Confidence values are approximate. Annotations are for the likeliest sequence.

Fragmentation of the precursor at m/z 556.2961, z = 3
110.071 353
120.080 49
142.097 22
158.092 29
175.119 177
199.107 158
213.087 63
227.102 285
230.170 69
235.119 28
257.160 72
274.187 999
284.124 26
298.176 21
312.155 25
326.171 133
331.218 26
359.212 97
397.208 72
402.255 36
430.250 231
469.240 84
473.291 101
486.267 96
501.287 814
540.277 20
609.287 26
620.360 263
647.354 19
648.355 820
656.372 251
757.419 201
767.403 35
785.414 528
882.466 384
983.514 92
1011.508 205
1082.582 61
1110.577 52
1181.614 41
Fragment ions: 274.19 [y(2)] | 648.36 [b(4)] | 501.29 [b(3)] | 785.41 [b(5)] | 882.47 [b(6)] | 110.07 [immonium H] | 227.10 [internal PE] | 620.36 [a(4)] | 656.37 [y(6)] | 430.25 [b(2)] | 1011.51 [b(7)] | 757.42 [a(5)] | 175.12 [y(1)] | 199.11 [internal PE-CO] | 326.17 [internal PEV] | 473.29 [a(3)] | 359.21 [b(1)] | 486.27 [y(4)] | 983.51 [a(7)] | 469.24 [y(4)-NH3] | 397.21 [internal PEVA] | 257.16 [y(2)-NH3] | 230.17 [intact tag] | 213.09 [internal PD] | 1082.58 [a(8)] | 1110.58 [b(8)] | 120.08 [immonium F] | 1181.61 [b(9)] | 402.26 [a(2)] | 767.40 [b(5)-H2O] | 158.09 [y(1)-NH3] | 235.12 [internal HP] | 284.12 [internal APD] | 331.22 [a(1)] | 609.29 [internal PEVAPD] | 312.16 [internal PDV] | 540.28 [y(5)-NH3]
Sequence: [TMT6plex]-EAAFHPEVAPDVR - almost certain
Mods: a TMT 6/10/11-plex tag on the N-terminus
Precursor mass error: -0.8 ppm
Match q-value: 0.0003
Organism: Mus musculus
Order taken from the database: P10-D11

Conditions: Organism of origin: Mus musculus. Experimental condition: strain: C57BL/6J; genotype: wild type. The sample was digested using trypsin. Tandem mass spectra were obtained on Orbitrap Fusion Lumos.